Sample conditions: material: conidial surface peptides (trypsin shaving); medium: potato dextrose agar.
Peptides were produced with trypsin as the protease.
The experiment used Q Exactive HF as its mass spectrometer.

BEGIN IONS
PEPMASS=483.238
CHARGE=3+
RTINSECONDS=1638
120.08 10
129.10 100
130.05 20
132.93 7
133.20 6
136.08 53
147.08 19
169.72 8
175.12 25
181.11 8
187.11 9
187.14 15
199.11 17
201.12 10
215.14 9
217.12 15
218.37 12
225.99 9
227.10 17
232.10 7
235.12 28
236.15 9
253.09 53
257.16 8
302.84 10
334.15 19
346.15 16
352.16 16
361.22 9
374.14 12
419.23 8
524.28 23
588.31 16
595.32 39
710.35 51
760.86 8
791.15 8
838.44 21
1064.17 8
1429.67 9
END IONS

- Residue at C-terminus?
  Arginine (R)

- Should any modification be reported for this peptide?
  Yes; oxidation on M4.

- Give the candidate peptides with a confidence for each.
  1. HPEM(ox)VKDAYSVR 99%

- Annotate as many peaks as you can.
  136.08 is Y immonium, 175.12 is y_1, 235.12 is b_2, 257.16 is y_2-NH3, 346.15 is b_3-H2O, 361.22 is y_3, 374.14 is internal-PEM(ox), 524.28 is y_4, 595.32 is y_5, 710.35 is y_6, 838.44 is y_7

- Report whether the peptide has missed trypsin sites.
  1, on the C-terminal side of K6.